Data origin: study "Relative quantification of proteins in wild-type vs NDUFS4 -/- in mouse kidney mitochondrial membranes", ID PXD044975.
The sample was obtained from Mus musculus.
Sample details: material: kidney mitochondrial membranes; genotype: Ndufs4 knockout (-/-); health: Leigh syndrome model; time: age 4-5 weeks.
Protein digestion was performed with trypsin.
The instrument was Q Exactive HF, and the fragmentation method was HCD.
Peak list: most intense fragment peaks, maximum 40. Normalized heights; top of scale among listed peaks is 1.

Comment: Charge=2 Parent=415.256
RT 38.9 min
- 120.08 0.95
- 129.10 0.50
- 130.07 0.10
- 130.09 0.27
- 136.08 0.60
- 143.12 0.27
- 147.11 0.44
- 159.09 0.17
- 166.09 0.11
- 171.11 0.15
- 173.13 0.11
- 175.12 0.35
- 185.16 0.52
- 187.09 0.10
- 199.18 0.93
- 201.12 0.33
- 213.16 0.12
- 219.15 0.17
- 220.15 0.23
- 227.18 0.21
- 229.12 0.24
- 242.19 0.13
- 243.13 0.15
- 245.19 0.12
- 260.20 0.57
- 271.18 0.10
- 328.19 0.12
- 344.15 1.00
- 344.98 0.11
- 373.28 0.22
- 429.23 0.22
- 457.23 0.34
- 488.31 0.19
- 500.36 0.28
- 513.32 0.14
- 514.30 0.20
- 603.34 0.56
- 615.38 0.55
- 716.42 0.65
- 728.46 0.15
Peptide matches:
- LLDDKIL [35%]
- ILDDKLI [35%]
- LLDELVK [20%]
Precursor neutral mass: 828.497 Da
Annotated peaks (top candidate):
y2: 245.19
y3: 373.28
y4: 488.31
y5: 603.34
y6: 716.42
b2: 227.18
b4: 457.23
a2: 199.18
a4: 429.23
internal LDD: 344.15